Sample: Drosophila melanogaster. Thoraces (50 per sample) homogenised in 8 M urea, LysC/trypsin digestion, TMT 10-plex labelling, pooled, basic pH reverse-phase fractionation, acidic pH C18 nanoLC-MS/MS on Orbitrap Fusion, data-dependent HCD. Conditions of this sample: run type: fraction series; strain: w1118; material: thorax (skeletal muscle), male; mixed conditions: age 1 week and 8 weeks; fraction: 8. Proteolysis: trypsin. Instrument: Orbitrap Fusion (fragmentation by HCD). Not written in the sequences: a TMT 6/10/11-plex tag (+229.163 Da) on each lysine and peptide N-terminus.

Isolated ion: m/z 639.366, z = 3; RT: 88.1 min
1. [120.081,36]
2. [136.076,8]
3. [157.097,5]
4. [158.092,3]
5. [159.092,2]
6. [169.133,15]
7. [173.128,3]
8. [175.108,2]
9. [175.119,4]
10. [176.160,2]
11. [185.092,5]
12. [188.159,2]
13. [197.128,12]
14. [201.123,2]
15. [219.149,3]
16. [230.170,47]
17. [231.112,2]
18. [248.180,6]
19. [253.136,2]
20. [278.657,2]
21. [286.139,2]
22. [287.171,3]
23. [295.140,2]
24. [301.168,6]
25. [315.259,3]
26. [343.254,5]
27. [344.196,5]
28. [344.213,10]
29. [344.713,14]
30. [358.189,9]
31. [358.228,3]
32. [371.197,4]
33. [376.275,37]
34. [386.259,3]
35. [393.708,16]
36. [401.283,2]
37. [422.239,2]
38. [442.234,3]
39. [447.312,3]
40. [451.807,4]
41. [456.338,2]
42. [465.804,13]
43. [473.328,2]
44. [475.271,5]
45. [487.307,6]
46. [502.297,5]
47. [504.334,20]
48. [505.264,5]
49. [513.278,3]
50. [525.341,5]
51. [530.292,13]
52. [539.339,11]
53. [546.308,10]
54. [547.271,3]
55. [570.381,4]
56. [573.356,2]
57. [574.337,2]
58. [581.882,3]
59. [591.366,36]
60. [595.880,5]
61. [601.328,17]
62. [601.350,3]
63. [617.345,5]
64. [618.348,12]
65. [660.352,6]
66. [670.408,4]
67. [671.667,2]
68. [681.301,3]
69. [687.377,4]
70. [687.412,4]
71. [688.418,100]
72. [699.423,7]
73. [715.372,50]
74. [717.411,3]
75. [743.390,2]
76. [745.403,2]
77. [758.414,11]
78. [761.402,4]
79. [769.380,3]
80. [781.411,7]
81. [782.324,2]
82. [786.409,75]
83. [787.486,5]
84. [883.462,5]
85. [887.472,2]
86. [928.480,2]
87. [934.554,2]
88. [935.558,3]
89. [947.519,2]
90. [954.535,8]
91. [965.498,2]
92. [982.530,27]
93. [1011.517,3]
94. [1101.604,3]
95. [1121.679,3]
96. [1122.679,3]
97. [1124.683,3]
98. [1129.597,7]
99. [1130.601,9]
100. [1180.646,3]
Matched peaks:
y1	376.275
y2	504.334
y3	591.366
y4	688.418
y4(2+)	344.713
y5	787.486
y6	934.554
b1	344.213
b2	530.292
b3	601.328
b4	715.372
b5	786.409
b6	883.462
b7	982.530
b8	1129.597
y2-NH3	487.307
y3-H2O	573.356
y3-NH3	574.337
y4-H2O	670.408
b5-NH3	769.380
b7-NH3	965.498
a2	502.297
a4	687.377
a5	758.414
a7	954.535
a8	1101.604
internal PS-CO	157.097
internal PV-CO	169.133
internal PS	185.092
internal PV	197.128
internal PVF	344.196
immonium F	120.081
immonium W	159.092
cleaved tag	230.170
b8+i	1130.601
Candidate: NWANAPVFVPSQK, firm
PTMs: only the fixed ones; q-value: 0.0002; Source protein: RING-type E3 ubiquitin transferase (Mkrn1, Q9VP20); Measured neutral mass: 1915.076 Da; Residues the ladder does not order: none